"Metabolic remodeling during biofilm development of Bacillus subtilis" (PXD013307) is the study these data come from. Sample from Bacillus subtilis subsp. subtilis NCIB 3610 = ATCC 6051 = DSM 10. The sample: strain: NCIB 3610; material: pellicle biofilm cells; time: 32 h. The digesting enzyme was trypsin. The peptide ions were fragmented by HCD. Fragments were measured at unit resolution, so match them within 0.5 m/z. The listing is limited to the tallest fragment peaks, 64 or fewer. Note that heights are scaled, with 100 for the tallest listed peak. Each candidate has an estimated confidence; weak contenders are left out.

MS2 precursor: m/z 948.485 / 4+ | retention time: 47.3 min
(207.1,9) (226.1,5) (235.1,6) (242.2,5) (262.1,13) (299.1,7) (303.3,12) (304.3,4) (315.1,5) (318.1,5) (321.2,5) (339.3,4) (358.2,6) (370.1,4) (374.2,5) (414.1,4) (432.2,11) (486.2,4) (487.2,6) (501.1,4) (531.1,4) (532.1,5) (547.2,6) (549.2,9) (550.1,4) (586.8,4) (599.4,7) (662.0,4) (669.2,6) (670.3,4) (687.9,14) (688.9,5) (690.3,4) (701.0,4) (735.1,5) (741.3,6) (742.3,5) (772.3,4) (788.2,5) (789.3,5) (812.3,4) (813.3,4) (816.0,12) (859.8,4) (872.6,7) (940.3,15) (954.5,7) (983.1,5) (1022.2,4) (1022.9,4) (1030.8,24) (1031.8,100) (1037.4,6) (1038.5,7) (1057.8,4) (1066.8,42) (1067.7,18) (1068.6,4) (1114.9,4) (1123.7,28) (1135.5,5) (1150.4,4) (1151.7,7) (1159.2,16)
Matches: {"SFANEWAASGIQVNAIAPGYISTANTKPIRDDEKR": 0.90}
Modifications: none
Share of listed intensity explained: 28%
Cleavages seen: 8 of 34
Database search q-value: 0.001
Protein: 2-dehydro-3-deoxy-D-gluconate 5-dehydrogenase (kduD, P50842)
Protein positions: 172-206
Residues whose order the peaks leave open: S1-F2, A3-E5, W6-I16, P18-I21, S22-D31, K34-R35
Peak labels:
(207.1,9) [a2] (226.1,5) [unknown] (235.1,6) [b2] (242.2,5) [unknown] (262.1,13) [unknown] (299.1,7) [unknown] (303.3,12) [y2] (304.3,4) [unknown] (315.1,5) [unknown] (318.1,5) [unknown] (321.2,5) [unknown] (339.3,4) [unknown] (358.2,6) [unknown] (370.1,4) [unknown] (374.2,5) [unknown] (414.1,4) [unknown] (432.2,11) [y3] (486.2,4) [unknown] (487.2,6) [unknown] (501.1,4) [unknown] (531.1,4) [unknown] (532.1,5) [b5-NH3] (547.2,6) [y4] (549.2,9) [b5] (550.1,4) [b5 isotope] (586.8,4) [unknown] (599.4,7) [unknown] (662.0,4) [unknown] (669.2,6) [unknown] (670.3,4) [unknown] (687.9,14) [y18^3] (688.9,5) [unknown] (690.3,4) [unknown] (701.0,4) [unknown] (735.1,5) [unknown] (741.3,6) [unknown] (742.3,5) [unknown] (772.3,4) [unknown] (788.2,5) [unknown] (789.3,5) [b7-NH3] (812.3,4) [unknown] (813.3,4) [unknown] (816.0,12) [y14^2] (859.8,4) [unknown] (872.6,7) [unknown] (940.3,15) [unknown] (954.5,7) [unknown] (983.1,5) [unknown] (1022.2,4) [unknown] (1022.9,4) [unknown] (1030.8,24) [y18^2] (1031.8,100) [unknown] (1037.4,6) [unknown] (1038.5,7) [unknown] (1057.8,4) [unknown] (1066.8,42) [y19^2] (1067.7,18) [unknown] (1068.6,4) [unknown] (1114.9,4) [unknown] (1123.7,28) [unknown] (1135.5,5) [unknown] (1150.4,4) [unknown] (1151.7,7) [unknown] (1159.2,16) [unknown]